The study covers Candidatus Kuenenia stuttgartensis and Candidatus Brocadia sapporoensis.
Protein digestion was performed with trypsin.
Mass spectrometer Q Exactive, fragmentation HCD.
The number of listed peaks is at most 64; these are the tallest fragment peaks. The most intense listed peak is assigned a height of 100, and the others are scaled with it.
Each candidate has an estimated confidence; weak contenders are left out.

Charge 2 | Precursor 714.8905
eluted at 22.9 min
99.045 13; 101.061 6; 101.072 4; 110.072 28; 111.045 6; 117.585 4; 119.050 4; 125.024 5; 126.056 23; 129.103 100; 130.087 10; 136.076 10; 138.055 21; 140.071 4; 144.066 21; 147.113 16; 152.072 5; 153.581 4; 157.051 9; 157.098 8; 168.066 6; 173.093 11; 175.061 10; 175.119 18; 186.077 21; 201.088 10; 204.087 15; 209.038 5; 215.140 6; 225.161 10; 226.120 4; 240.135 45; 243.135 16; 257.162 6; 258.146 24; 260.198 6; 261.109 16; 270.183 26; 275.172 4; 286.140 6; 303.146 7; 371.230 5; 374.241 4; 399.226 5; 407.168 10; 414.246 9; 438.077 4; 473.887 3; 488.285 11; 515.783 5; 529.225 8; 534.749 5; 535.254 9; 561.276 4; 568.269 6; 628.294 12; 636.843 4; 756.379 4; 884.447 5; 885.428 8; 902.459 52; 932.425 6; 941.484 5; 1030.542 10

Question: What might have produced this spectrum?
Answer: GVIEKPSTENVQK
ID confidence: confident
Competing matches: -

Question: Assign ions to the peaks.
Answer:
101.07: Q immonium
129.10: a2
130.09: y1-NH3
147.11: y1
157.10: b2
257.16: y2-H2O
258.15: y2-NH3
270.18: b3
275.17: y2
286.14: int. PST
371.23: a4
374.24: y3
399.23: b4
488.29: y4
515.78: y9++
529.23: int. PSTEN
628.29: int. PSTENV
636.84: y11++
884.45: y8-H2O
885.43: y8-NH3
902.46: y8

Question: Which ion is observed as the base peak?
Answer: It is a2 at m/z 129.103: the first 2 residues (GV), charge 1+, minus CO.

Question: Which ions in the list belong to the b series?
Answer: b2, b3 and b4.

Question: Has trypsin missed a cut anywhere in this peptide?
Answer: None present.